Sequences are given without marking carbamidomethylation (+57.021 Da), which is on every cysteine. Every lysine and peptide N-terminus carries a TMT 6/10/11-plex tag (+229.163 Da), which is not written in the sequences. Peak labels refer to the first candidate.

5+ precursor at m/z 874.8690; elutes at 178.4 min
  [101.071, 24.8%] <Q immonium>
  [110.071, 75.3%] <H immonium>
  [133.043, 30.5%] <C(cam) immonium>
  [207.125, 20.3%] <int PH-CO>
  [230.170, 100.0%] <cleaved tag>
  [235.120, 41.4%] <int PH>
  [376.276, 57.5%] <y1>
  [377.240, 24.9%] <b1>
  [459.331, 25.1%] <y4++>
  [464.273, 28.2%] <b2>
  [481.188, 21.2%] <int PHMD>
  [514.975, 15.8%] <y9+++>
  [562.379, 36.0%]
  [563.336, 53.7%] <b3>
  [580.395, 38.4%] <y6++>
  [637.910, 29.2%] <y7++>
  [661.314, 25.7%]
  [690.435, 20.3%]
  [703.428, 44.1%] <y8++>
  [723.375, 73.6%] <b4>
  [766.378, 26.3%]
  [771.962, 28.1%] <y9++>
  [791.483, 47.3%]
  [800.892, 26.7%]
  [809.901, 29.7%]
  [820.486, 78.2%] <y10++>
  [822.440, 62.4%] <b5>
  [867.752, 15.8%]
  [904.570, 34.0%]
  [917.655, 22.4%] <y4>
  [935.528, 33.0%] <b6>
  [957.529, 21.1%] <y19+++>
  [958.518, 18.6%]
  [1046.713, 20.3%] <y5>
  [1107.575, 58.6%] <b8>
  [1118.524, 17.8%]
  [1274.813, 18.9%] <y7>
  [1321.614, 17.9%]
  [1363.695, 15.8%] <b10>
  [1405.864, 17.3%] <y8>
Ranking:
#1 FSVCVLGDQQHCDEAKAVDIPHMDIEALKK (99%)
Modified residues: only the fixed ones
Calculated mass: 4369.3044 Da
Mass error: +1.0 ppm
Backbone bonds with an ion: 17 of 29
Residues whose order the peaks leave open: G7-D8, C12-I20, A27-K29

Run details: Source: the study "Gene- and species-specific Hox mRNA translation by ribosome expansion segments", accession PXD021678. The sample was prepared from Mus musculus. Conditions of this sample: strain: C3H/10T1/2; material: cell lysate; extract: 4xS1m aptamer RNA pulldown, RNase A eluate. Proteins were digested with trypsin. For these measurements the instrument was LTQ Orbitrap Elite and fragmentation was done by HCD.